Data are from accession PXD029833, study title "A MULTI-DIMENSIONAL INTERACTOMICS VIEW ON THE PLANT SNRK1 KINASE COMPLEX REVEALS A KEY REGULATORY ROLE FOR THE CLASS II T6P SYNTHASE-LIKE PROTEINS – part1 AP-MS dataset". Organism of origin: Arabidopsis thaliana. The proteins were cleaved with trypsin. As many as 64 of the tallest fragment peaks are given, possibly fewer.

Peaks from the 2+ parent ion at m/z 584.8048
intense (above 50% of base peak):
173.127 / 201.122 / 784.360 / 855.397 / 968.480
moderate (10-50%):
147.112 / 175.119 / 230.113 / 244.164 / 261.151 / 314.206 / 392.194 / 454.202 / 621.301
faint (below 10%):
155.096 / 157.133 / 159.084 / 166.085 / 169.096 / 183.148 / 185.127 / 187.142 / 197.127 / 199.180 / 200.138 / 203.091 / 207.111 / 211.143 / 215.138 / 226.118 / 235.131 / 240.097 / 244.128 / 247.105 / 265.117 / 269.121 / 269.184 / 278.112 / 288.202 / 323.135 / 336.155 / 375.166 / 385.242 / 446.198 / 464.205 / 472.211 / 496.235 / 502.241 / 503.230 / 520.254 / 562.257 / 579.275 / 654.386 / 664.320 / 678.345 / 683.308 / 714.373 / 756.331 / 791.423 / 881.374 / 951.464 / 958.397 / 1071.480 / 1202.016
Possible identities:
1. SLIAYTQMNK | near certain, 99%
Modified residues: none
Molecular formula: C51H85N13O16S
Monoisotopic mass: 1167.5958 Da
Explained intensity: 72%
Bonds covered: 8 of 9
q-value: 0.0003
Stretches of unproven order: S1-L2
Annotated peaks: 855.397 y7; 173.127 a2; 784.360 y6; 201.122 b2; 968.480 y8; 621.301 y5; 314.206 b3; 261.151 y2; 392.194 y3; 147.112 y1; 230.113 internal TQ; 520.254 y4; 157.133 internal IA-CO; 385.242 b4; 185.127 internal IA; 503.230 y4-NH3; 502.241 y4-H2O; 244.128 y2-NH3; 265.117 internal YT; 336.155 internal AYT; 375.166 y3-NH3; 247.105 internal YT-H2O